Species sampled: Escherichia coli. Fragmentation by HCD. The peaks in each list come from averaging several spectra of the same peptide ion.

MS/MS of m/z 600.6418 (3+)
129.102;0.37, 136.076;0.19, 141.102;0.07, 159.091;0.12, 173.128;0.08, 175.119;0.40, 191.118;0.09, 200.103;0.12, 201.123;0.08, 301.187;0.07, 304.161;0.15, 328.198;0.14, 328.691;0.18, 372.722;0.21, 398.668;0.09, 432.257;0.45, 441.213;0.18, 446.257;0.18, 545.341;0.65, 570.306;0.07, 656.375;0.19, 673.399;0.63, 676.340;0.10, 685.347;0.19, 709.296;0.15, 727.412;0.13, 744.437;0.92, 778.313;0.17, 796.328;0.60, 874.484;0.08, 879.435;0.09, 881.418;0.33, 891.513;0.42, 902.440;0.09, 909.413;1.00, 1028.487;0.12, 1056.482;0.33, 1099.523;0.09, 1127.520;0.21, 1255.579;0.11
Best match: MERYESLFAQLKER 99%
PTMs: none; Molecular formula: C79H126N22O24S; Monoisotopic mass: 1798.9036 Da; Bond coverage: 9 of 13; Taxon: Escherichia coli; Residues whose order the peaks leave open: M1-E5
Explained peaks:
136.08,immonium Y
173.13,internal-SL-CO
175.12,y1
200.10,internal-AQ
201.12,internal-SL
304.16,y2
328.20,y5-H2O++
328.69,y5-NH3++
372.72,y6++
398.67,b6++
432.26,y3
446.26,y7++
545.34,y4
656.38,y5-NH3
673.40,y5
709.30,b5
727.41,y6-NH3
744.44,y6
778.31,b6-H2O
796.33,b6
874.48,y7-NH3
881.42,a7
891.51,y7
909.41,b7
1028.49,a8
1056.48,b8
1099.52,a9
1127.52,b9
1255.58,b10